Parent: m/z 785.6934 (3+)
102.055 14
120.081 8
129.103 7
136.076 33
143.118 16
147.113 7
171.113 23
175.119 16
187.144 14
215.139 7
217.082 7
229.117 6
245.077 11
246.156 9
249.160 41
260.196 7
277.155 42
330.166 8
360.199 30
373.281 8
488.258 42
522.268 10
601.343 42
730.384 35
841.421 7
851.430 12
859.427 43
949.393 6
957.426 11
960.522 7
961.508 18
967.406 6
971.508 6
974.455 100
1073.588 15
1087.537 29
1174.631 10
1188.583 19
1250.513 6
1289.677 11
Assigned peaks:
175.119 → y1
246.156 → y2
360.199 → y3
488.258 → y4
601.343 → y5
730.384 → y6
859.427 → y7
974.455 → y8
1087.537 → y9
1188.583 → y10
277.155 → b2
967.406 → b8
841.421 → y7-H2O
957.426 → y8-NH3
949.393 → b8-H2O
1250.513 → b11-H2O
249.160 → a2
187.144 → internal TL-CO
215.139 → internal TL
217.082 → internal DT
229.117 → internal LD
245.077 → internal ED
330.166 → internal TLD
102.055 → imm. E
136.076 → imm. Y
Peptide: IYVDMEDTEATLDEELQNAR (confidence 0.99)
Error: -0.0 ppm; Intensity explained: 78%; Bond coverage: 12 of 19; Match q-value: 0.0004; Observed mass: 2354.058 Da; Order taken from the database: I1-Y2, V3-T8, E9-A10

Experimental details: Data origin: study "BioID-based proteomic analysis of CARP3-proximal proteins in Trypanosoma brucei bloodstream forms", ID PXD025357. The analysed material came from Trypanosoma brucei. Recorded for this sample: material: cells; time: bloodstream form. Digestion enzyme: trypsin. The spectra were recorded on Q Exactive. These are deconvoluted peaks, so an ion of higher charge, the precursor included, can appear at its 1+ m/z.